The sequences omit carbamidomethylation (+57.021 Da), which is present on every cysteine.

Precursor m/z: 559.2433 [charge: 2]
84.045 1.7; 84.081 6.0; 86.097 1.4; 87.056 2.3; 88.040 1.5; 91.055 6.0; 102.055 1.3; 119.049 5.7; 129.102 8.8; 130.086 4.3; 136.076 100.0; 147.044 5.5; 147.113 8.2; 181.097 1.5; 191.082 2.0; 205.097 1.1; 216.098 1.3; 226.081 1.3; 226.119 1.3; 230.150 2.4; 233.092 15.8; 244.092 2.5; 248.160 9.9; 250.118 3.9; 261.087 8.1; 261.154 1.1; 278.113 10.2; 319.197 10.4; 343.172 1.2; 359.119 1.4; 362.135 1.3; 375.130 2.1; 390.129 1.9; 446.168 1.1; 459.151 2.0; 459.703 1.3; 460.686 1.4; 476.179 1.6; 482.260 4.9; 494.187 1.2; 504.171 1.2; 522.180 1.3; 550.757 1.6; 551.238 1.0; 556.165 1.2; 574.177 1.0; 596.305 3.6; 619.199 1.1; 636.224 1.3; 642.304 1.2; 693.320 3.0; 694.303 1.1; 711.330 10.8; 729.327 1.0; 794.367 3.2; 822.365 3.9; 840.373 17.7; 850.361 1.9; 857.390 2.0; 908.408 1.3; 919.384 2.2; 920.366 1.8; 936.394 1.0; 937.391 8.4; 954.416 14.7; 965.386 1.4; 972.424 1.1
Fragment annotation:
  147.11 y1
  248.16 y2
  319.20 y3
  482.26 y4
  596.31 y5
  711.33 y6
  840.37 y7
  954.42 y8
  278.11 b2
  522.18 b4
  636.22 b5
  129.10 y1-H2O
  130.09 y1-NH3
  230.15 y2-H2O
  693.32 y6-H2O
  694.30 y6-NH3
  822.37 y7-H2O
  937.39 y8-NH3
  261.09 b2-NH3
  390.13 b3-NH3
  504.17 b4-H2O
  619.20 b5-NH3
  250.12 a2
  494.19 a4
  216.10 int. NE-CO
  226.08 int. NE-H2O
  244.09 int. NE
  359.12 int. NES[Formyl]
  84.05 E-H2O immonium
  84.08 K-NH3 immonium
  87.06 N immonium
  102.06 E immonium
  136.08 Y immonium
First choice: YNES[Formyl]NYATK [fairly confident, 90%]
Mods: formylation on S4
Precursor mass error: -0.3 ppm
Share of listed intensity explained: 77%
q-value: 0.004
Source protein: Outer membrane protein (PBR_0332, D8DXY3)
Location: 581-589
Precursor neutral mass: 1116.472 Da
Residues the ladder does not order: none

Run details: The sample is from Segatella baroniae B14. Recorded for this sample: strain: B14; material: cells; medium: M2-B. Enzyme: trypsin. Fragment spectra were generated by HCD and measured on Q Exactive HF.